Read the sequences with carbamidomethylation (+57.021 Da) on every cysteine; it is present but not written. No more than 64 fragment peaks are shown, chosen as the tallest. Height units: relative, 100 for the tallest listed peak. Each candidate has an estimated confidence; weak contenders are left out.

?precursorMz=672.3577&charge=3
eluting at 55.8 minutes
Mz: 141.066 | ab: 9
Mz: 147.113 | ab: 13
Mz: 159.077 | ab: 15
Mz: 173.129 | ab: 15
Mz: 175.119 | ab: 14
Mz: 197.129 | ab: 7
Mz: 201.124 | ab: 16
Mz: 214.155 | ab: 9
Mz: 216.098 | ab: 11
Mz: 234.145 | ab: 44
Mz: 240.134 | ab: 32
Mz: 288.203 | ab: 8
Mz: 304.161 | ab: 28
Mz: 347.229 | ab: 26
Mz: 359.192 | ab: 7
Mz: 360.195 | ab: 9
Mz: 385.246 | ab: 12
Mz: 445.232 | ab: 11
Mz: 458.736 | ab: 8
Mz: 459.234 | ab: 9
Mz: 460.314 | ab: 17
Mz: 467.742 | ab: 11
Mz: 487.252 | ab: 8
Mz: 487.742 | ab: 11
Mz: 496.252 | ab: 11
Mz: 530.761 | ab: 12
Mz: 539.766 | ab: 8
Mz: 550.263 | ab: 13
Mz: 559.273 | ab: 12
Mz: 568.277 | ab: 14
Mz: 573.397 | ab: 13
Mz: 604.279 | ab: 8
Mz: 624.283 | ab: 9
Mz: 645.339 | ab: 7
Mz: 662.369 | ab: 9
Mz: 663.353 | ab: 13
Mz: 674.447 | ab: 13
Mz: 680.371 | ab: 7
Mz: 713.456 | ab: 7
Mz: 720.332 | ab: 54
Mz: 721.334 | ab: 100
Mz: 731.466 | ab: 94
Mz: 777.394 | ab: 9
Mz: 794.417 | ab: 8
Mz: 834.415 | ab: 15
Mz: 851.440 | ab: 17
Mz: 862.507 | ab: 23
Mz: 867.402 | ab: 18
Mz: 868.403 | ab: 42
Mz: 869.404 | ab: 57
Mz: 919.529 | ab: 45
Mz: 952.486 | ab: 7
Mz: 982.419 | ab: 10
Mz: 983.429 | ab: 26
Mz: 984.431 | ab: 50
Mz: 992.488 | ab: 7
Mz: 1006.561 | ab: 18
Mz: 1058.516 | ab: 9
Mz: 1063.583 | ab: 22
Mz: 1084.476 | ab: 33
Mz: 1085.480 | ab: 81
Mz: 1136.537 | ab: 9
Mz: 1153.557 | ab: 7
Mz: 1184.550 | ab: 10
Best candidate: QLTHSLGGGTGSGMGTLLLSK (uncertain); else QLTHSLGGGTGSGMGTLLISK (uncertain)
Precursor neutral mass: 2014.051 Da
Labelled peaks (top candidate): [(147.113, "y(1)"), (234.145, "y(2)"), (347.229, "y(3)"), (460.314, "y(4)"), (573.397, "y(5)"), (674.447, "y(6)"), (731.466, "y(7)"), (862.507, "y(8)"), (919.529, "y(9)"), (1006.561, "y(10)"), (1063.583, "y(11)"), (680.371, "b(6)"), (794.417, "b(8)"), (851.440, "b(9)"), (952.486, "b(10)"), (1153.557, "b(13)"), (713.456, "y(7)-H2O"), (550.263, "b(5)-NH3"), (662.369, "b(6)-H2O"), (663.353, "b(6)-NH3"), (360.195, "b(7)-H2O++"), (777.394, "b(8)-NH3"), (834.415, "b(9)-NH3"), (467.742, "b(10)-H2O++"), (992.488, "b(11)-NH3"), (496.252, "b(11)-H2O++"), (539.766, "b(12)-H2O++"), (1136.537, "b(13)-NH3"), (568.277, "b(13)-H2O++"), (214.155, "a(2)"), (141.066, "internal-GT-H2O"), (159.077, "internal-GT"), (173.129, "internal-SL-CO"), (201.124, "internal-SL"), (216.098, "internal-GGT"), (385.246, "internal-GTLL")]

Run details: The specimen is from Homo sapiens. The sample: material: lung tissue; clinical group: lung adenocarcinoma tumor; method: nanoLC-MS/MS, Q Exactive Plus, data-dependent, label-free. How were the ions fragmented? By HCD.